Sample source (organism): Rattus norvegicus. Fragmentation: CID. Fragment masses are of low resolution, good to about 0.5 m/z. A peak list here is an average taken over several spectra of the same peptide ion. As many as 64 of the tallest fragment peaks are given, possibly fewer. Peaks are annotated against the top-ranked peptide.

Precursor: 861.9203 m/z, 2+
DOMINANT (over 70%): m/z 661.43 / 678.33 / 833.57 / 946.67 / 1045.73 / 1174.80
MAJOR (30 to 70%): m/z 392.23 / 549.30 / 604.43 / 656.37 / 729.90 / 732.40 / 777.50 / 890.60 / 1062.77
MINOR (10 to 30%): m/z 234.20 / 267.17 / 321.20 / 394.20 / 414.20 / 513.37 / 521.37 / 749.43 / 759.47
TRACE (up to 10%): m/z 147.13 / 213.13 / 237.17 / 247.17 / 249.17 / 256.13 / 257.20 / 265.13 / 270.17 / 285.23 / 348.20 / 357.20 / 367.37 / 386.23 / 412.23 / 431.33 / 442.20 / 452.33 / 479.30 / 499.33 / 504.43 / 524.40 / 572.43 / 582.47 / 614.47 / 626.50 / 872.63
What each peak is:
147.13: y1 +K
234.20: y2 +S
321.20: y3 +S
392.23: y4 +A
604.43: y6 +PD
661.43: y7 +G
732.40: y8 +A
833.57: y9 +T
946.67: y10 +I
1045.73: y11 +V
1174.80: y12 +E
656.37: y13²⁺ +H
729.90: y14²⁺ +F
265.13: b2 +YT
412.23: b3 +F
549.30: b4 +H
678.33: b5 +E
777.50: b6 +V
890.60: b7 +I
1062.77: b9 +TA
247.17: b2-H2O
394.20: b3-H2O
759.47: b6-H2O
872.63: b7-H2O
237.17: a2
521.37: a4
749.43: a6
Candidates, best first:
1) YTFHEVITAGPDASSK	99%
PTMs: none; Explained intensity: 90%; Bonds covered: 13 of 15; From protein: Bifunctional heparan sulfate N-deacetylase/N-sulfotransferase 1 (Ndst1, Q02353); Residues: 728-743